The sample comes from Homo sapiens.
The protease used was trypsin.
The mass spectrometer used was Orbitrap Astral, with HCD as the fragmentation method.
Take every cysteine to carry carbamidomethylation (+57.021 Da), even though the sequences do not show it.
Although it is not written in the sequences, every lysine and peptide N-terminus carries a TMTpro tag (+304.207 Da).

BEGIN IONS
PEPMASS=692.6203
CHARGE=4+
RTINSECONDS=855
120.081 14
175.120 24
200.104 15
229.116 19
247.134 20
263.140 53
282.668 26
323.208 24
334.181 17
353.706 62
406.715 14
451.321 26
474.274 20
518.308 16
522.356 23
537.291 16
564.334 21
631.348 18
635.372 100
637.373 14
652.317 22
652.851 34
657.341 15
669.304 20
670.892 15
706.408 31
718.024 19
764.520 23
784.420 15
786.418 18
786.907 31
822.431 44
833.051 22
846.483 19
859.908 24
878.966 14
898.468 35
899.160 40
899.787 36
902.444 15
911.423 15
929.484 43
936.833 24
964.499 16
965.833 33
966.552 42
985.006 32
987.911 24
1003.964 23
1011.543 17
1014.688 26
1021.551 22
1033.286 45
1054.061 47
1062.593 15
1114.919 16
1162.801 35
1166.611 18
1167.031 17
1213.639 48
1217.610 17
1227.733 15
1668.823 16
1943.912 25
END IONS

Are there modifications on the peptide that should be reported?
No, there is none to report.

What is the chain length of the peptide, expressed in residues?
The peptide is 20 residues long.

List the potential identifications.
TSAAAQLDELMAHLTEMQAK (almost certain)

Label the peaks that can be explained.
635.372: b4
822.431: b13++
929.484: b15++
985.006: b16-H2O++
706.408: b5
451.321: y1
522.356: y2
564.334: b3
631.348: y8++
1011.543: y6
902.444: y13-NH3++
1062.593: b8
878.966: b14++

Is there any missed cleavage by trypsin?
None.

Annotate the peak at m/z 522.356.
That's y2 at m/z 522.356, in other words the last 2 residues (AK), charge 1+.